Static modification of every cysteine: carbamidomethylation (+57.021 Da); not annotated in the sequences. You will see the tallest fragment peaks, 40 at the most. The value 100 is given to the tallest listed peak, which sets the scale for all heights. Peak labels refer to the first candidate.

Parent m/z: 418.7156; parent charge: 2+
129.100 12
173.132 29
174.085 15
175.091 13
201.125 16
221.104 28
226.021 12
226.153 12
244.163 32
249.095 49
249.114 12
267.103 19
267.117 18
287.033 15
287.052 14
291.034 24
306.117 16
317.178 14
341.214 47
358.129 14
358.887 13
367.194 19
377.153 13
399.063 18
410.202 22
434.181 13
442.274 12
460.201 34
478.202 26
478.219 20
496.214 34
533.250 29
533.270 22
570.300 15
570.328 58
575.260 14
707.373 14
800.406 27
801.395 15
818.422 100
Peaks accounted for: y2 244.163, y3 341.214, y4 442.274, y6 570.328, y7 707.373, b2 267.103, b5 496.214, y1-H2O 129.100, y2-H2O 226.153, b2-H2O 249.095, b3-H2O 306.117, b4-H2O 377.153, b5-H2O 478.202, b6-H2O 575.260, prec-NH3++ 410.202, internal-ATPP 367.194
Suggested sequence: EHGATPPK
Confidence: 0.99
Chemical formula: C36H57N11O12
Share of listed intensity explained: 43%
Bond coverage: 5 of 7
Observed mass: 835.417 Da
Order not shown by the fragments: G3-A4, P7-K8

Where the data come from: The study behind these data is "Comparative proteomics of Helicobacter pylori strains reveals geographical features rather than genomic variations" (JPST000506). Conditions of this sample: organism: Helicobacter pylori. The digestion used trypsin.